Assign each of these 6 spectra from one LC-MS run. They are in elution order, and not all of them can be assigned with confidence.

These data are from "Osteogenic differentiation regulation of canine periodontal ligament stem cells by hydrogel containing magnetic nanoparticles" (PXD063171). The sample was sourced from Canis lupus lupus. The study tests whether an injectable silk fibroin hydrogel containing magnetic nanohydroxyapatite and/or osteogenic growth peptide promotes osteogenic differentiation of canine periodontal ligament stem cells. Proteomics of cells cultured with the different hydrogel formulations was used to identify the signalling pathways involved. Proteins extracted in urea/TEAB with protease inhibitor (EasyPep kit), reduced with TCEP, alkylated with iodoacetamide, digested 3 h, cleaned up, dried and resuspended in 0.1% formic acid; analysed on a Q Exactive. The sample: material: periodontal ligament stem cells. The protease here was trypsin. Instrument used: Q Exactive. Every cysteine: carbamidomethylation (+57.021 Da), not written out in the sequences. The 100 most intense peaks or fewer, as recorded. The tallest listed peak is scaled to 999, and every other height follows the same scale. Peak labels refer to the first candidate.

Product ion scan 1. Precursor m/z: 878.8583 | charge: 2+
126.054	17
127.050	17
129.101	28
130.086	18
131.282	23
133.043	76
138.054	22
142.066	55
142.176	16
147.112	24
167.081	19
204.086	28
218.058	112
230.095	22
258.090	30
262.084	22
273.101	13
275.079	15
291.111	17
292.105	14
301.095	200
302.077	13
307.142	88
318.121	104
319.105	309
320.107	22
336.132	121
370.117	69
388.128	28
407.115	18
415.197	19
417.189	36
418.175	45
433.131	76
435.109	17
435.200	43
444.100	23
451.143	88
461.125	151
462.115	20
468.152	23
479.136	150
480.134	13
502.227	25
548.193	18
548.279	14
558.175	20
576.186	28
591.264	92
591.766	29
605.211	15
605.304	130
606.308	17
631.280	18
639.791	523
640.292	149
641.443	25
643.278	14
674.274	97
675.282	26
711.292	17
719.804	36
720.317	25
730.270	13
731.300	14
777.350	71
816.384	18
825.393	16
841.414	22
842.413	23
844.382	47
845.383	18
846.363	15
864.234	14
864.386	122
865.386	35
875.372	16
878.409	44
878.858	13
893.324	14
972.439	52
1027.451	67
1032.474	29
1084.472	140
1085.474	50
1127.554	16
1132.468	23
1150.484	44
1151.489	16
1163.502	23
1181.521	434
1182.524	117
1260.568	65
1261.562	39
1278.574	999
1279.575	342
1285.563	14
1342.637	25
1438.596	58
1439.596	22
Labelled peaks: none
Match: unassigned

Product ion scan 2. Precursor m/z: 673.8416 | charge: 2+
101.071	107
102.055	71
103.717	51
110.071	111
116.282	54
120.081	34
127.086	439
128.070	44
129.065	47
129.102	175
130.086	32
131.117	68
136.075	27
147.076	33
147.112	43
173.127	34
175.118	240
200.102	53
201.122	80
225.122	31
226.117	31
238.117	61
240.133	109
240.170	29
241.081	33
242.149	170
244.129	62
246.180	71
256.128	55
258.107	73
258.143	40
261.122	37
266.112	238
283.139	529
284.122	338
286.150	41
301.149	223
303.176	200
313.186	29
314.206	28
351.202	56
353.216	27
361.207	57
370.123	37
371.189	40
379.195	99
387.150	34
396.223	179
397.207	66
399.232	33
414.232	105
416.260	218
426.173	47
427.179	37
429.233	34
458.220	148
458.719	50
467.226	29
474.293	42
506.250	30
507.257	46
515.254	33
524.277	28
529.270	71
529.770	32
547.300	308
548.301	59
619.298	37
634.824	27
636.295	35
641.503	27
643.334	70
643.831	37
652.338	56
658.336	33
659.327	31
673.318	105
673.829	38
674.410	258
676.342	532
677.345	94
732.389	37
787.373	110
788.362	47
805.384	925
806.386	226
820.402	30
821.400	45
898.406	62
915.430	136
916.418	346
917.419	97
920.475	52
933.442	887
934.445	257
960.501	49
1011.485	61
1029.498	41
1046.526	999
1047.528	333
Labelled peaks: y(10) = 1046.526; y(9) = 933.442; b(4)-H2O = 283.139; y(9)-NH3 = 916.418; y(10) isotope = 1047.528; y(9) isotope = 934.445; y(1) = 175.118; b(4) = 301.149; b(5)-H2O = 396.223; internal GAL = 242.149; y(9)-H2O 2+ = 458.220; y(9)-H2O = 915.430; y(8)-NH3 = 787.373; internal AVS-H2O = 240.133; b(5) = 414.232; y(9)-NH3 isotope = 917.419; imm. E = 102.055; internal AGA = 200.102; y(9)-H2O 2+ isotope = 458.719; y(10)-NH3 = 1029.498; internal AVS = 258.143; internal GALE = 371.189; y(10)-NH3 2+ = 515.254; internal AGAL = 313.186; y(9) 2+ = 467.226
Match: TAGALEAVSMGPSR
Confidence: speculative
Next best: -

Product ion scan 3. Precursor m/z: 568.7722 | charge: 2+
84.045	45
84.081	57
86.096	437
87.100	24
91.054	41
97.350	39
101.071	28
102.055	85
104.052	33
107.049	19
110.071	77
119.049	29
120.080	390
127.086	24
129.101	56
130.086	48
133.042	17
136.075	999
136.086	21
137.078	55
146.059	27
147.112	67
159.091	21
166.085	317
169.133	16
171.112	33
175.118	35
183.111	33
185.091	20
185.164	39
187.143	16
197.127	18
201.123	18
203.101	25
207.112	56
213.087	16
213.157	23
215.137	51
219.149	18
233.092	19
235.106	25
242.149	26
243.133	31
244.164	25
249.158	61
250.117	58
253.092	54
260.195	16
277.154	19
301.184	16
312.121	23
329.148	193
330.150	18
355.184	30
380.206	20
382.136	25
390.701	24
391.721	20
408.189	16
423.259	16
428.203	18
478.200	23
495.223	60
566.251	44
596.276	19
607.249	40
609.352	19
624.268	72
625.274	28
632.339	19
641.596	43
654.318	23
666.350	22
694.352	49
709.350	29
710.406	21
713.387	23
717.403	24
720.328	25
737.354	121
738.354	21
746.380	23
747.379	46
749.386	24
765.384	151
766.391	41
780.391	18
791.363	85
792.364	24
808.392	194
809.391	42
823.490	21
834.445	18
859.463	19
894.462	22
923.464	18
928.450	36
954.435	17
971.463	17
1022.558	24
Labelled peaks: none
Match: not identified

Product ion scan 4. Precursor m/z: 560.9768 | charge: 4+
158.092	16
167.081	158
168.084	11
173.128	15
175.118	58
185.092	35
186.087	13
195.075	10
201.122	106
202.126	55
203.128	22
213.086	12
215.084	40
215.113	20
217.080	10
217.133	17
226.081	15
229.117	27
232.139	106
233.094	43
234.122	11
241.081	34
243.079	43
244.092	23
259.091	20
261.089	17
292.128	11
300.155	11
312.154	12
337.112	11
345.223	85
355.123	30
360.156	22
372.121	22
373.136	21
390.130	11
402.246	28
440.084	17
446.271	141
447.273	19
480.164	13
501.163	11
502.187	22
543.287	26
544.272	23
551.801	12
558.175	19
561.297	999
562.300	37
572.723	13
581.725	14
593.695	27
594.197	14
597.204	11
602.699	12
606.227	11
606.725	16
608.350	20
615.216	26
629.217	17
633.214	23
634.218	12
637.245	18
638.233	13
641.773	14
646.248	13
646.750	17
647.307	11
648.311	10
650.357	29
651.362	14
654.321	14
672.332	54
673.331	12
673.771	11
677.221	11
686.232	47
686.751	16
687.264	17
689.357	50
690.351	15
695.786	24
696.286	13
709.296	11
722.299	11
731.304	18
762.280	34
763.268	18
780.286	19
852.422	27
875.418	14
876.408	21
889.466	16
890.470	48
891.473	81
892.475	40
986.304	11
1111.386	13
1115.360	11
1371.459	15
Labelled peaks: none
Match: no confident match

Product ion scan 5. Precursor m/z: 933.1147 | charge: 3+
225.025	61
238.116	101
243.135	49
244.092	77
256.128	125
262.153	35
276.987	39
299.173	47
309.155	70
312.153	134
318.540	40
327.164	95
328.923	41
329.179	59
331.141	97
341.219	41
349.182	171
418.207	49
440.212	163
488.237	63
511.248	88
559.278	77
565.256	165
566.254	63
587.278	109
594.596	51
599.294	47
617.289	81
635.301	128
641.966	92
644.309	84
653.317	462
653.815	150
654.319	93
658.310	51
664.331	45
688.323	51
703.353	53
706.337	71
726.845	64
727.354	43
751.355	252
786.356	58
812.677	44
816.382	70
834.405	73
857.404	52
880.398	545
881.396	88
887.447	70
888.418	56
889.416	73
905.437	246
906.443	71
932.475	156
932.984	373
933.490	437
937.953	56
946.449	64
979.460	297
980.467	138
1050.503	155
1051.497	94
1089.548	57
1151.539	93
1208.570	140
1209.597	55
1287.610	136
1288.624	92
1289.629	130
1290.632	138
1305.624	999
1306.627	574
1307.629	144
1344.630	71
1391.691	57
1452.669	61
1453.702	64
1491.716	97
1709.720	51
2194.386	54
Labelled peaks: none
Match: none found

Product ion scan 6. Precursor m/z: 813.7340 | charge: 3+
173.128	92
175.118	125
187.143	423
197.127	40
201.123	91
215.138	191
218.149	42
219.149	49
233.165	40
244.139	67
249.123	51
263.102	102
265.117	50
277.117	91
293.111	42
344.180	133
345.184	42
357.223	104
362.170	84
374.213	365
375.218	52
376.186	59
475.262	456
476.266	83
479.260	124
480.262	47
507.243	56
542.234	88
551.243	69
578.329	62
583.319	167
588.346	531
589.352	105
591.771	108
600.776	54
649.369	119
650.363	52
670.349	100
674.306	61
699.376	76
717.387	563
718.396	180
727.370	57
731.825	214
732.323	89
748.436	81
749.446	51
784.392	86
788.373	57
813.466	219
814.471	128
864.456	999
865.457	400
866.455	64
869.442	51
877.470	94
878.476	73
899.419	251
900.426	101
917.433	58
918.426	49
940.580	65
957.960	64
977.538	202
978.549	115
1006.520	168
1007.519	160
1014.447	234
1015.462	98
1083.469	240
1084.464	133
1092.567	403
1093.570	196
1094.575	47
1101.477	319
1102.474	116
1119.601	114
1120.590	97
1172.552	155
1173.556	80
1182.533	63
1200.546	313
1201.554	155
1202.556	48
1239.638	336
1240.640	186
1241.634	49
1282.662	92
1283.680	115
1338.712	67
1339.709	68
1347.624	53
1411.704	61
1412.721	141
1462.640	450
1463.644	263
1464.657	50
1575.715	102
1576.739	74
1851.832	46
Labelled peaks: none
Match: no peptide assigned